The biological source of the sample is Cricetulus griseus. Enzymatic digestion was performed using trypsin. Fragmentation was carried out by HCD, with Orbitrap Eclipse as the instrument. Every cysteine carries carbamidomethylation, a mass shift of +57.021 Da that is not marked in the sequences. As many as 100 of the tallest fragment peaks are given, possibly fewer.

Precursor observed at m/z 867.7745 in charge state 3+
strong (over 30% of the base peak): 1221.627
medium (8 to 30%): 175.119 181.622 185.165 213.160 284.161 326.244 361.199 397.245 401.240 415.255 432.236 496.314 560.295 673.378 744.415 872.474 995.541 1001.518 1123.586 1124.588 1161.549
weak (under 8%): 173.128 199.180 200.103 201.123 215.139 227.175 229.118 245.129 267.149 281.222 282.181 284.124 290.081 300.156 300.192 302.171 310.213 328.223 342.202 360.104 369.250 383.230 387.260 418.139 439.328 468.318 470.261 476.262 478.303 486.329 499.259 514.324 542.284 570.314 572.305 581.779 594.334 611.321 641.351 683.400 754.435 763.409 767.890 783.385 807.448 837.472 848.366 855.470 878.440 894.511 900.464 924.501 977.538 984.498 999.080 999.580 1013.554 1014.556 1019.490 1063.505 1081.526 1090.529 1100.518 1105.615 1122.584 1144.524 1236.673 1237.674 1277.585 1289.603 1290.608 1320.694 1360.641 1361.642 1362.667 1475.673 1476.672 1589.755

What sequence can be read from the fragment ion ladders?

The precursor at m/z 867.7745, charge 3+, has a neutral mass of 2600.302 Da.

y series, read from the C-terminus, beginning at water plus a proton (19.018):
y1 175.119: +156.101 = R
y2 361.199: +186.080 = W
y3 432.236: +71.037 = A
y4 560.295: +128.059 = Q
y5 673.378: +113.083 = L/I
y6 744.415: +71.037 = A
y7 872.474: +128.059 = Q
y8 1001.518: +129.044 = E
y9 1161.549: +160.031 = C(+57.02)
y10 1289.603: +128.054 = Q
y11 1360.641: +71.038 = A
y12 1475.673: +115.032 = D
The whole peptide (MH+) lies 1125.64 above the last y ion, matching an open gap

The b series is read from the N-terminus and starts from a proton (1.007):
b2 213.160: +212.153 = a gap that could be L/I + V
b3 326.244: +113.084 = L/I
b4 439.328: +113.084 = L/I
b6 683.400: +244.072 = a gap that could be D + E, or M(+15.99) + P
b7 754.435: +71.035 = A
b? 1013.554: +259.119 = a gap that could be C(+57.02) + V, or K + M, or M + Q

From b 1013.554, y 1475.673 and the neutral mass: 113.09 = L/I

Together the steps give [212.153 Da]LL[244.072 Da]A[259.119 Da]LDAQCEQALQAWR, with each open stretch written as its mass. L is written for L/I.

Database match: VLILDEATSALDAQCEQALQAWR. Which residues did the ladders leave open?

Gap 212.153 -> VL (212.152)
Gap 244.072 -> DE (244.070)
Gap 259.119 -> TSA (259.117)
Total: 2600.290 Da calculated, 2600.302 Da from the precursor.

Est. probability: 0.99
Labelled peaks: y_3 = 432.236 | y_4 = 560.295 | y_1 = 175.119 | y_9 = 1161.549 | y_2 = 361.199 | b_2 = 213.160 | y_6 = 744.415 | y_5 = 673.378 | y_8 = 1001.518 | y_7 = 872.474 | b_3 = 326.244 | a_2 = 185.165 | b_10-H2O = 995.541 | y_12 isotope = 1476.672 | y_10 isotope = 1290.608 | b_7 = 754.435 | y_11 isotope = 1361.642 | internal QCE = 418.139 | y_10 = 1289.603 | y_12 = 1475.673 | y_11 = 1360.641 | b_6 = 683.400 | b_9-H2O = 924.501 | b_10 isotope = 1014.556 | b_10 = 1013.554 | y_9-NH3 = 1144.524 | internal ILD = 342.202 | internal ALD = 300.156 | y_8-NH3 = 984.498 | y_4-H2O = 542.284 | b_4 = 439.328 | b_8-H2O = 837.472
Probably co-isolated: LTSLVPFVDAFQLER, 2+, precursor 867.98. Ions: b_2 = 215.139 | b_3 = 302.171 | b_4 = 415.255 | b_5 = 514.324 | y_6 = 763.409 | y_7 = 878.440 | y_10 = 1221.627 | y_11 = 1320.694